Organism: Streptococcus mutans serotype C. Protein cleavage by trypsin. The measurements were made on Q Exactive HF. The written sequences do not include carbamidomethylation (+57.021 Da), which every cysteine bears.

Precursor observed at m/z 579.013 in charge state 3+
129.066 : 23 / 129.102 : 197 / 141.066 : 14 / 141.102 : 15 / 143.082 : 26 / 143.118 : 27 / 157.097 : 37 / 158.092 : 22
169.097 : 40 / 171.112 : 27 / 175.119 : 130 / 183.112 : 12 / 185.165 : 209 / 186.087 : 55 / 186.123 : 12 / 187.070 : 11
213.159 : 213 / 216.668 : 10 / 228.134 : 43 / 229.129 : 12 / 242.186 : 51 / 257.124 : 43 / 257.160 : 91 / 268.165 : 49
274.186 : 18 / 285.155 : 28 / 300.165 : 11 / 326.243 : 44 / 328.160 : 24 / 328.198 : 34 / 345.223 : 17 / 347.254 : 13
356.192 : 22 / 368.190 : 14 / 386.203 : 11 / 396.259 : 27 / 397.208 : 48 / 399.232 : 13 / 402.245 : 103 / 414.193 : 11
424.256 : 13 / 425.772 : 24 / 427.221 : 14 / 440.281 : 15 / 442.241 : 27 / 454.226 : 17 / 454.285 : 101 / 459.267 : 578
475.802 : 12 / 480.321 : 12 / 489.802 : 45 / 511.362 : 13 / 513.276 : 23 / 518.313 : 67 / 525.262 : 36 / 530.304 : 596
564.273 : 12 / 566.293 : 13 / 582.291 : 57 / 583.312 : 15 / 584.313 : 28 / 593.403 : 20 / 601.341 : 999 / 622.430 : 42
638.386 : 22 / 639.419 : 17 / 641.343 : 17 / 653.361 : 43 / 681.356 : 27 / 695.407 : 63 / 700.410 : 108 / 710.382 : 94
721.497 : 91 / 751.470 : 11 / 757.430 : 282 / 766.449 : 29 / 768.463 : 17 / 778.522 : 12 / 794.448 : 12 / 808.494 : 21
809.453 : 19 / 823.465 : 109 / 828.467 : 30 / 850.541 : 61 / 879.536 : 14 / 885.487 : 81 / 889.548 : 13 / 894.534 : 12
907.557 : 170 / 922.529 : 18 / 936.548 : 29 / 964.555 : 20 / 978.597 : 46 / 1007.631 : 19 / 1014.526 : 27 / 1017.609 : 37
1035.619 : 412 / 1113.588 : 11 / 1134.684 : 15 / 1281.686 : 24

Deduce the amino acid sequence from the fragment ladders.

The uncharged mass of the precursor at m/z 579.013 (3+) is 1734.017 Da.

From a start of water plus a proton (19.018), the y ions read from the C-terminal end:
y1 175.119: +156.101 = R
y2 274.186: +99.067 = V
y3 345.223: +71.037 = A
y4 402.245: +57.022 = G
y5 459.267: +57.022 = G
y6 530.304: +71.037 = A
y7 601.341: +71.037 = A
y8 700.410: +99.069 = V
y9 757.430: +57.020 = G
y10 828.467: +71.037 = A
y11 885.487: +57.020 = G
y12 1014.526: +129.039 = E
y 1281.686: +267.160 = a gap that this step does not resolve
Between the last y ion and the whole peptide (MH+): 453.34 = a gap that this step does not resolve

b ions, from the N-terminus, starting at a proton (1.007):
b2 213.159: +212.152 = a gap that may be L/I + V (this step gives no order)
b3 326.243: +113.084 = L/I
b 622.430: +296.187 = a gap that this step does not resolve
b 721.497: +99.067 = V
b 850.541: +129.044 = E
b 907.557: +57.016 = G
b 978.597: +71.040 = A
b 1035.619: +57.022 = G
b 1134.684: +99.065 = V

From b 326.243, y 1281.686 and the neutral mass: 128.10 = K
From b 622.430, y 1281.686 and the neutral mass: 168.08 = a gap that may be A + P (this step gives no order)

Together the steps give {212.152}LK{168.08}VEGAGVAAGGAVR, with each open stretch written as its mass. L = Leu or Ile.

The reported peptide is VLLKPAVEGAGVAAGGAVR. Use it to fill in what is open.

The gap of 212.152 is VL, calculated 212.152.
The gap of 168.08 is PA, calculated 168.090.
The whole peptide comes to 1734.015 Da, against 1734.017 measured.

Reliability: 99%
Peak assignments:
601.341  y7
530.304  y6
459.267  y5
1035.619  b11
757.430  y9
213.159  b2
185.165  a2
129.102  internal GV-CO
907.557  b9
175.119  y1
700.410  y8
402.245  y4
454.285  b9++
721.497  b7
257.160  y2-NH3
885.487  y11
518.313  b11++
850.541  b8
186.087  internal GAG
242.186  internal LK
268.165  internal PAV
397.208  internal PAVE
978.597  b10
489.802  b10++
326.243  b3
257.124  internal AAGG
228.134  internal AGV
622.430  b6
169.097  internal PA
1017.609  b11-H2O
157.097  internal GV
525.262  internal PAVEGA
328.198  y3-NH3
828.467  y10
584.313  y7-NH3
285.155  internal GAGV
396.259  internal KPAV
442.241  y5-NH3
1014.526  y12
171.112  internal AV
143.118  internal AV-CO
143.082  internal AA
425.772  b8++
1281.686  y15
129.066  internal GA
513.276  y6-NH3
158.092  y1-NH3
274.186  y2
345.223  y3
641.343  y15++
454.226  internal PAVEG
1134.684  b12
141.102  internal PA-CO
889.548  b9-H2O
187.070  internal EG